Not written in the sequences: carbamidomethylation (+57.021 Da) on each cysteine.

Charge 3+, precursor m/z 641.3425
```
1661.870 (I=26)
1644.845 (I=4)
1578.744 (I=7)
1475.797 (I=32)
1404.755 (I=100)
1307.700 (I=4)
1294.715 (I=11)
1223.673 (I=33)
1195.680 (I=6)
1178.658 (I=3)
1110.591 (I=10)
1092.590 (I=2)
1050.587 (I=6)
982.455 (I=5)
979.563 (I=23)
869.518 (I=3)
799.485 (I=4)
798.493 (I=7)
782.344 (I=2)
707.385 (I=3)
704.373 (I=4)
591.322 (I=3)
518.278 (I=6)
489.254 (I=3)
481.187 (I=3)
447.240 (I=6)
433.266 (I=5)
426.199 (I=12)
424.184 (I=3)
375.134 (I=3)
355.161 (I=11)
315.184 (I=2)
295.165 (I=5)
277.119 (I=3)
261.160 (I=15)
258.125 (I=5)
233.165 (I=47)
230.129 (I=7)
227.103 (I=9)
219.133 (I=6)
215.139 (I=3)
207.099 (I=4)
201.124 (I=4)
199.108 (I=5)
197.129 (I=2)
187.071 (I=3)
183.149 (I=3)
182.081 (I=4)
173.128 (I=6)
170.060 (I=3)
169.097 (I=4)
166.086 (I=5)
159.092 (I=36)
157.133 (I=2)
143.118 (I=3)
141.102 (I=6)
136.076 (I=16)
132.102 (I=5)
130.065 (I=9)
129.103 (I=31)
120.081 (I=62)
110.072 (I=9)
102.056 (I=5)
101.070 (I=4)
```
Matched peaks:
- y1 +Y, 182.081
- y2 +I, 295.165
- y8, 979.563
- y10 +QA, 1178.658
- y11 +E, 1307.700
- y12 +P, 1404.755
- y13 +A, 1475.797
- y14 +W, 1661.870
- b2 +FL, 261.160
- b3 +W, 447.240
- b4 +A, 518.278
- y14-NH3, 1644.845
- a2, 233.165
- int. AP-CO, 141.102
- int. AP, 169.097
- int. PE-CO, 199.108
- int. PE, 227.103
- int. WA-CO, 230.129
- int. WA, 258.125
- int. PEQ, 355.161
- int. APEQ, 426.199
- Imm-Q, 101.070
- Imm-E, 102.056
- Imm-F, 120.081
- Imm-Y, 136.076
- Imm-W, 159.092
Call: FLWAPEQAPLKSKMIY (90%)
Modified residues: none
Chemical formula: C93H140N20O22S
Theoretical neutral mass: 1921.0172 Da
Mass error: -6.0 ppm
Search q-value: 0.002
Protein: Destrin (Dstn, Q9R0P5)
Position in protein: 102-117
Taxon: Mus musculus
Measured neutral mass: 1921.006 Da
Order not fixed by the main ion series: F1-L2, Q7-A8, P9-M14

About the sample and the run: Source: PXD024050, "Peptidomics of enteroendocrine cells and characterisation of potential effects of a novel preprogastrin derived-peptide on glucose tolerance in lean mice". The sample under study is from Mus musculus. The peptides went into the measurement without being digested by a protease. The spectra were recorded on Q Exactive.